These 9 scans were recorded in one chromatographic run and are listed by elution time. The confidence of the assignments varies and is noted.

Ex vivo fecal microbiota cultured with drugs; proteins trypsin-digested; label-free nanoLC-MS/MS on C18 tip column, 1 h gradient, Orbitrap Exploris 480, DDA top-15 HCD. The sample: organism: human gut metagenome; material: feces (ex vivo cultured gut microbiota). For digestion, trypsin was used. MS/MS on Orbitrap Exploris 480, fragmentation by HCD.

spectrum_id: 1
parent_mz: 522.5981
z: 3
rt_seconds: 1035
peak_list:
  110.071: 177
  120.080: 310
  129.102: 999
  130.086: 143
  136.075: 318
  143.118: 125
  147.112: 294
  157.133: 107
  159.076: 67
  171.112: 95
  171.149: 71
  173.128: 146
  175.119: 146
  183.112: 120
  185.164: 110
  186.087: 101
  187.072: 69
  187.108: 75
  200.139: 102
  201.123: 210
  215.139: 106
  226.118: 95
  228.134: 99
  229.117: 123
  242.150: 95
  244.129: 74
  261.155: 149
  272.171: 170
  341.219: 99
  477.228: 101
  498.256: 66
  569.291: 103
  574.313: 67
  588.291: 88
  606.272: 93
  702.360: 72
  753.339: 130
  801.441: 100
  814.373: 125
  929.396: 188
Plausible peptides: {"AKKD[Methyl]ELNFETDNK": "55%", "AKKDE[Methyl]LNFETDNK": "20%", "AKK[Methyl]DELNFETDNK": "15%"}
The site of the modification is ambiguous.
Precursor neutral mass: 1564.772 Da
What each peak is, assuming the first: imm F 120.080 | y1-H2O 129.102 | y1-NH3 130.086 | y1 147.112 | b2-NH3 183.112 | b2 200.139 | y2-NH3 244.129 | y2 261.155 | y4 477.228 | b5-NH3 569.291 | y5 606.272 | y6 753.339

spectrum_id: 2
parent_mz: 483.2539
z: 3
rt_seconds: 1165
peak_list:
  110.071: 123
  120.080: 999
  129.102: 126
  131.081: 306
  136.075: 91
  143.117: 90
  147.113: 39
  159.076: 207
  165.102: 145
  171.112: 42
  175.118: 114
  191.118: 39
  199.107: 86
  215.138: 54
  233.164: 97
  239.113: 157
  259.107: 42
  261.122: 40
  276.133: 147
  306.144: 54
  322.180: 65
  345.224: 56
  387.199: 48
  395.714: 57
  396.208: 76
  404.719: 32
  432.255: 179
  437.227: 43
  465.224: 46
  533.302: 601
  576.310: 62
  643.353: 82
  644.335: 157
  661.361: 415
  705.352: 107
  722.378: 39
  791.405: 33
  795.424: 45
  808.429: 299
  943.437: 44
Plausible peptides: no confident match
Precursor neutral mass: 1446.740 Da

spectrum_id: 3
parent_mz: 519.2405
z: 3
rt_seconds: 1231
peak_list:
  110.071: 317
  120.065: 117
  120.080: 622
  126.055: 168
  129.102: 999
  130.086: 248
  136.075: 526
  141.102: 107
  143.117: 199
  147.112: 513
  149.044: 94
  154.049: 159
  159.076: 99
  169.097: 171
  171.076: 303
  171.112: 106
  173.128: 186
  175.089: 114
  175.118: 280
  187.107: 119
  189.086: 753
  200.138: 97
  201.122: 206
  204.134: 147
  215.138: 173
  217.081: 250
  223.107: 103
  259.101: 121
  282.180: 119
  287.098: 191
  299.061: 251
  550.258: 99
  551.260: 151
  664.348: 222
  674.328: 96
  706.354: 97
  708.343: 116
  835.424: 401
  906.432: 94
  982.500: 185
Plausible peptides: {"SEGNDAFGGDKVTMK": "90%"}
Precursor neutral mass: 1554.700 Da
What each peak is: imm F 120.080 | y1-H2O 129.102 | y1-NH3 130.086 | y1 147.112 | a2 189.086 | b2 217.081 | internal-GND 287.098 | y8 835.424 | y9 982.500

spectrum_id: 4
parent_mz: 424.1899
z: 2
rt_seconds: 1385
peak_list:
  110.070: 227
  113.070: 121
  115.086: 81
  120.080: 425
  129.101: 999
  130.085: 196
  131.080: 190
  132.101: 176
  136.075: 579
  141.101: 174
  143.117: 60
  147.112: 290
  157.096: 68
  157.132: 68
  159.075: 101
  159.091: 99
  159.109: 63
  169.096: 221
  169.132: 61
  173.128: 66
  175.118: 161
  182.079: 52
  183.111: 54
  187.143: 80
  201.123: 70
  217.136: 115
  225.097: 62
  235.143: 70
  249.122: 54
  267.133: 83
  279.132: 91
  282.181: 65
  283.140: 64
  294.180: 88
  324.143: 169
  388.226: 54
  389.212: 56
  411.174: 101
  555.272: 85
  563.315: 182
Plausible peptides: not identified
Precursor neutral mass: 846.365 Da

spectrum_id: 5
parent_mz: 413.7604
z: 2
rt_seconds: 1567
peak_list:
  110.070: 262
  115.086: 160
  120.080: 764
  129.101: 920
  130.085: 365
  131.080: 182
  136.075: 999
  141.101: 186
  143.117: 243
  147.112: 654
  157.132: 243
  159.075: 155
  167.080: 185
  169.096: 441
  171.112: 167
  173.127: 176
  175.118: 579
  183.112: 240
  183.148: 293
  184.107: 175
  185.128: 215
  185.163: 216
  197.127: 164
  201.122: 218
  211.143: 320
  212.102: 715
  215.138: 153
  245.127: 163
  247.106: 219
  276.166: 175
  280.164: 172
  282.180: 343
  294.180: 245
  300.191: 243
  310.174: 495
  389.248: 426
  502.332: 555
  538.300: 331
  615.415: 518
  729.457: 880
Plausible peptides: {"PNILLTR": "60%", "PGGLLTLR": "30%", "NPLLTLR": "10%"}
The evidence is split between these peptides.
Precursor neutral mass: 825.506 Da
What each peak is, assuming the first: y1 175.118 | a2 184.107 | b2 212.102 | y2 276.166 | y3 389.248 | y4 502.332 | y5 615.415 | y6 729.457

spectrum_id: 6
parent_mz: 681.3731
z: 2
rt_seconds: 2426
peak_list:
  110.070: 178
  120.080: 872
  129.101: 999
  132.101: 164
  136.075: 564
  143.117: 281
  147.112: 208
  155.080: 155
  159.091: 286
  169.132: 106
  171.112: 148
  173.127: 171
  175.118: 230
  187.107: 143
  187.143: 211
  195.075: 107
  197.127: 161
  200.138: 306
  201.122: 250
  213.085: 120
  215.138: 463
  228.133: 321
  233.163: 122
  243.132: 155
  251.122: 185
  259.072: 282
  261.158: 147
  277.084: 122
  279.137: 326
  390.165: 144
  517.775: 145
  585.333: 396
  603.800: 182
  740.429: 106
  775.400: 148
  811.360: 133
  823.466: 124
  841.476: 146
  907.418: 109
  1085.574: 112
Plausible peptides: {"GLKLEQATIEM[Oxidation]L": "40%", "GLKLEQATLEM[Oxidation]L": "40%"}
The I/L forms fit the peaks equally well.
Precursor neutral mass: 1360.732 Da
What each peak is, assuming the first: y1 132.101 | a2 143.117 | b2 171.112 | y2-CH4SO 215.138 | y2 279.137 | y3-H2O 390.165 | b7 740.429 | b8-H2O 823.466 | b8 841.476

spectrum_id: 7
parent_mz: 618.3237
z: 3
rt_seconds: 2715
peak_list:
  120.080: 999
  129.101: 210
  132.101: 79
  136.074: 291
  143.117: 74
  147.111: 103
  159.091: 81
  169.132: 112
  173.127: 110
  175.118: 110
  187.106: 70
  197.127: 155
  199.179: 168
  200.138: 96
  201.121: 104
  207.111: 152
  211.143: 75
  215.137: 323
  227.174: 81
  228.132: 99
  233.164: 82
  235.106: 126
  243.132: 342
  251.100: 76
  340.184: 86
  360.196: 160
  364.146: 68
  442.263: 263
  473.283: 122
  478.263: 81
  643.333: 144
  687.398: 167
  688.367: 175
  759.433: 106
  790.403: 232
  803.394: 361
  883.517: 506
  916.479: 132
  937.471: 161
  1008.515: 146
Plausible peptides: unidentified
Precursor neutral mass: 1851.949 Da

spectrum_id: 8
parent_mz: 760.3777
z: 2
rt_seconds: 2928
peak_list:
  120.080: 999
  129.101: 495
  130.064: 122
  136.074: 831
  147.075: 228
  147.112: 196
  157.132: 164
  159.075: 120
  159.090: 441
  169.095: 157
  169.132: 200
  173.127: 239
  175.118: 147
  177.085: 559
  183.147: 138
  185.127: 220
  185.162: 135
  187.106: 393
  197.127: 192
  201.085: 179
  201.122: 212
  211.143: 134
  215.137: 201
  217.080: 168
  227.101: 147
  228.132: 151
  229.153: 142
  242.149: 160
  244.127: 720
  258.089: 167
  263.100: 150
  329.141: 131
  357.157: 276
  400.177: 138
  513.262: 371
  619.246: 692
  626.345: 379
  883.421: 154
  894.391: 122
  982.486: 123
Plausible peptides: {"IAAEQLPC[Carbamidomethyl]VFDVSA": "90%"}
Precursor neutral mass: 1518.741 Da
What each peak is: imm F 120.080 | a2 157.132 | y2-H2O 159.075 | y2 177.085 | b2 185.127 | internal-AEQ 329.141 | internal-PC[Carbamidomethyl]V 357.157 | internal-AAEQ 400.177 | b5 513.262 | internal-PC[Carbamidomethyl]VFD 619.246 | b6 626.345 | b8 883.421 | y8 894.391 | b9 982.486

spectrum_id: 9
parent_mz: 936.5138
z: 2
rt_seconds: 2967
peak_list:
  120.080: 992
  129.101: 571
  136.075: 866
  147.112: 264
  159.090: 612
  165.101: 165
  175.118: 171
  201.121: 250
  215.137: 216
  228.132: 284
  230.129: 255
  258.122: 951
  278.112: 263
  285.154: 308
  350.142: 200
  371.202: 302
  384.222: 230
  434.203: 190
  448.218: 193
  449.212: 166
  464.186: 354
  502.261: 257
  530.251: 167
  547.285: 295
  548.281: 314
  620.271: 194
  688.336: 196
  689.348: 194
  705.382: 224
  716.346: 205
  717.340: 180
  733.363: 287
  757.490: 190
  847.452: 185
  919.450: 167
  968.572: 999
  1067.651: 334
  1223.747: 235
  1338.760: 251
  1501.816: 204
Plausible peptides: {"WAIYDGVVPNPTITVVK": "99%"}
Precursor neutral mass: 1871.013 Da
What each peak is: y1-H2O 129.101 | imm Y 136.075 | y1 147.112 | imm W 159.090 | internal-TV 201.121 | internal-TI 215.137 | a2 230.129 | b2 258.122 | b3 371.202 | y7 757.490 | y9 968.572 | y10 1067.651 | y12 1223.747 | y13 1338.760 | y14 1501.816